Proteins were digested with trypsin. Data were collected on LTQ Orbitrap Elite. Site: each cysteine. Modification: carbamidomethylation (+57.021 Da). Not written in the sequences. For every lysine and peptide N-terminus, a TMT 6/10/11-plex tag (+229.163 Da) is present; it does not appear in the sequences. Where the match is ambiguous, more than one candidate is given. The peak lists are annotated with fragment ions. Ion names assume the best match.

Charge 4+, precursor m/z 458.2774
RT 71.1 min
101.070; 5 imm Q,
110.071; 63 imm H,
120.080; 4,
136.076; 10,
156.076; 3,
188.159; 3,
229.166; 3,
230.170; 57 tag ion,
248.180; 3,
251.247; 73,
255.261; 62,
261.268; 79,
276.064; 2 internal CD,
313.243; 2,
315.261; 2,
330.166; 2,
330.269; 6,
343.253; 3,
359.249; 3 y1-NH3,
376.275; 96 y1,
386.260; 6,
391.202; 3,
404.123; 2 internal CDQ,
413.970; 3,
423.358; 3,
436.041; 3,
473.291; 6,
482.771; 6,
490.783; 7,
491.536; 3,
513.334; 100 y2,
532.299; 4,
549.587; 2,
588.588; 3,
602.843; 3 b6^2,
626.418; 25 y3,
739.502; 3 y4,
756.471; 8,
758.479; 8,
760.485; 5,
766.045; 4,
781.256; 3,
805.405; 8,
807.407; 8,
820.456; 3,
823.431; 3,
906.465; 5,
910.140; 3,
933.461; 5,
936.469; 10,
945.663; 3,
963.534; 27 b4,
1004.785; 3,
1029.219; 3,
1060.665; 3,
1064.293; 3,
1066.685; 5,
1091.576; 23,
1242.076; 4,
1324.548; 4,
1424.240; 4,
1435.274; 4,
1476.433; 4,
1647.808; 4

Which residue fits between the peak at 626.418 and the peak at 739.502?
Gap of 113.084 observed, consistent with residue mass 113.084 for leucine or isoleucine (L/I).

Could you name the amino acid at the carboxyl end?
The residue is lysine (K).

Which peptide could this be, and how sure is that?
1. KTCDQLLHK (prob. 0.99)